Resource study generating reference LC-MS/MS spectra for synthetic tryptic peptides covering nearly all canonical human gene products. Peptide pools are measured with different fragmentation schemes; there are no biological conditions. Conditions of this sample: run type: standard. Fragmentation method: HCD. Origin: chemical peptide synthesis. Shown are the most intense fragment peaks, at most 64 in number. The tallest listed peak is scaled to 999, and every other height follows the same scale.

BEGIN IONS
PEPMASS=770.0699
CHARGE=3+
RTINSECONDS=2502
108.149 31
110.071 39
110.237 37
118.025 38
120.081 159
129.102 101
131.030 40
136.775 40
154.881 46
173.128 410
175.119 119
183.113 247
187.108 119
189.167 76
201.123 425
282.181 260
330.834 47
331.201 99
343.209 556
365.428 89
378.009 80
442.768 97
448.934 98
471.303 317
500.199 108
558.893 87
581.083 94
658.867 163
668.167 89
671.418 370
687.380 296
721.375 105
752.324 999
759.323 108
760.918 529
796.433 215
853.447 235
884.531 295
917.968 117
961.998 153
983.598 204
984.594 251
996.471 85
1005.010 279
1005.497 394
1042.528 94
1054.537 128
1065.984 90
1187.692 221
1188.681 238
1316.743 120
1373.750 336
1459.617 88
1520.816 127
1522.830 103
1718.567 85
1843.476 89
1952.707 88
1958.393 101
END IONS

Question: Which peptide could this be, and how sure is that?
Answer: VTVSSENAFGEGFVNVTVKPAR (99%)

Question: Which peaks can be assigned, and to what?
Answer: 120.081 is imm(F); 173.128 is a2; 175.119 is y1; 183.113 is b2-H2O; 187.108 is internal VS; 201.123 is b2; 282.181 is b3-H2O; 343.209 is y3; 442.768 is y8(2+); 471.303 is y4; 658.867 is y12(2+); 671.418 is y6; 687.380 is y13(2+); 760.918 is y14(2+); 796.433 is y15(2+); 853.447 is y16(2+); 884.531 is y8; 917.968 is y17(2+); 983.598 is y9; 984.594 is y9 13C; 1005.010 is y19(2+); 1054.537 is y20(2+); 1187.692 is y11; 1316.743 is y12; 1373.750 is y13; 1520.816 is y14

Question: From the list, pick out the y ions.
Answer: y1, y3, y4, y6, y8, y9, y11, y12, y13, y14, y15, y16, y17, y19 and y20.

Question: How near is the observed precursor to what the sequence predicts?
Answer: Theoretical m/z 770.0692; mass error +0.8 ppm.